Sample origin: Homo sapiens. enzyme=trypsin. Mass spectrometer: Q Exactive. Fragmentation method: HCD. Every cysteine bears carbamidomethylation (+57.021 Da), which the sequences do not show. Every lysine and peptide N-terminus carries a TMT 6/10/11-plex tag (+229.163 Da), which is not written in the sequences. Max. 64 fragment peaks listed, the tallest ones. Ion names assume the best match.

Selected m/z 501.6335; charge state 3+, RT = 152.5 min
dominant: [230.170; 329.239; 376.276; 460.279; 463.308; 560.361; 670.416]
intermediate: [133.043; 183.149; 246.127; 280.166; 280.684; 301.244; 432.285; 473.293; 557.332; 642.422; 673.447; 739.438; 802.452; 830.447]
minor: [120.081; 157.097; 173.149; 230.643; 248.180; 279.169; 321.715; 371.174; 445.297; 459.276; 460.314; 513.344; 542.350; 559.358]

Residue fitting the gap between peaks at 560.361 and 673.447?
The interval measures 113.086 and matches leucine or isoleucine (L/I), residue mass 113.084.

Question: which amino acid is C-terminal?
Lysine, written K.

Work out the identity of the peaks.
376.276 is y1 +K, 463.308 is y2 +S, 560.361 is y3 +P, 280.684 is y3(2+), 673.447 is y4 +L, 329.239 is b1 +V, 460.279 is b2 +M, 557.332 is b3 +P, 670.416 is b4 +I, 830.447 is b5 +C, 445.297 is y2-H2O, 542.350 is y3-H2O, 301.244 is a1, 432.285 is a2, 642.422 is a4, 802.452 is a5, 371.174 is PIC internal, 133.043 is immonium C(cam), 230.170 is whole tag

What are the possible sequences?
VMPICLPSK, very strong, 99%

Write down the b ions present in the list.
b1, b2, b3, b4 and b5.

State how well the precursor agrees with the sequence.
Against the calculated m/z of 501.6328, the error is +1.4 ppm.

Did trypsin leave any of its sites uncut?
No site was missed.

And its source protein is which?
Haptoglobin (HP, P00738), residues 262 to 270 (shared; other genes: 1).